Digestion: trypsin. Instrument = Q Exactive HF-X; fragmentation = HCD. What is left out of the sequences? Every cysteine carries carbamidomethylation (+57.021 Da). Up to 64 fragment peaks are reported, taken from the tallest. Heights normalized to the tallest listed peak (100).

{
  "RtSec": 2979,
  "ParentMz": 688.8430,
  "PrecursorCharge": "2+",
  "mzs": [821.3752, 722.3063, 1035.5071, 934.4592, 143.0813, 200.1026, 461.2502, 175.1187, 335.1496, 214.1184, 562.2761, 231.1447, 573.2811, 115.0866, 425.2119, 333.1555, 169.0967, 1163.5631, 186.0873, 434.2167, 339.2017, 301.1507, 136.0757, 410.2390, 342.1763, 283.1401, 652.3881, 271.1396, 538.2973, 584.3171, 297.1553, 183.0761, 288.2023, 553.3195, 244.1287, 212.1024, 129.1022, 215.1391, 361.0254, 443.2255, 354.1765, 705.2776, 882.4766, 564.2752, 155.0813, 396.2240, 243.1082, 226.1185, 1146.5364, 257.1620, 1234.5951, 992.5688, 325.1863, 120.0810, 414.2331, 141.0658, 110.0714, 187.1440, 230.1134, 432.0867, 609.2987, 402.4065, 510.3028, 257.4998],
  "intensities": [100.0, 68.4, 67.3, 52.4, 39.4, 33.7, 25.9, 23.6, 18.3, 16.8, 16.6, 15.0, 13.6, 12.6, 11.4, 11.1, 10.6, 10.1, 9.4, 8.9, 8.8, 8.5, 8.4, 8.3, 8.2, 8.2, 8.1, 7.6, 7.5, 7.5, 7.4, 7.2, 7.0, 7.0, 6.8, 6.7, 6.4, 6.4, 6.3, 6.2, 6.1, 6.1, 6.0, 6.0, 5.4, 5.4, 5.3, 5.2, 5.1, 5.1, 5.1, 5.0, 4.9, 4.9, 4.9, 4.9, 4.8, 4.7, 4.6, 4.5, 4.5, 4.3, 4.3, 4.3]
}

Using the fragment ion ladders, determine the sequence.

Precursor: m/z 688.8430; charge: 2+; neutral mass: 1375.671 Da.

Start at 19.018 (water plus a proton) and follow the y series from the C-terminus:
y1 175.1187: +156.1009 = R
y2 335.1496: +160.0309 = C(+57.02)
y3 434.2167: +99.0671 = V
y4 562.2761: +128.0594 = Q
y5 722.3063: +160.0302 = C(+57.02)
y6 821.3752: +99.0689 = V
y7 934.4592: +113.0840 = L/I
y8 1035.5071: +101.0479 = T
y9 1163.5631: +128.0560 = Q
y10 1234.5951: +71.0320 = A
Mass difference, last y ion to MH+: 142.08 = tentatively A + A

The b ladder begins at 1.007 (a proton) and is read from the N-terminus:
b2 143.0813: +142.0740 = tentatively A + A
b3 214.1184: +71.0371 = A
b4 342.1763: +128.0579 = Q
b5 443.2255: +101.0492 = T

Combined: {142.0740}AQTLVCQVCR. These steps give only the mass of each gap. Leu and Ile weigh the same, so both are written L.

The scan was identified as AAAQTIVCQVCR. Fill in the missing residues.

Gap 142.0740 -> AA (142.074)
Calculated mass 1375.670 Da; observed 1375.671 Da.

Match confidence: almost certain, 99%
Assigned peaks: 175.12 = y1 | 335.15 = y2 | 434.22 = y3 | 562.28 = y4 | 722.31 = y5 | 821.38 = y6 | 934.46 = y7 | 1035.51 = y8 | 1163.56 = y9 | 1234.60 = y10 | 143.08 = b2 | 214.12 = b3 | 342.18 = b4 | 443.23 = b5 | 705.28 = y5-17 | 1146.54 = y9-17 | 573.28 = y9-18^2+ | 425.21 = b5-18 | 538.30 = b6-18 | 115.09 = a2 | 187.14 = internal TI-28 | 200.10 = internal AQ | 212.10 = internal QT-18 | 215.14 = internal TI | 230.11 = internal QT | 271.14 = internal AAQ | 283.14 = internal AQT-18 | 301.15 = internal AQT | 414.23 = internal AQTI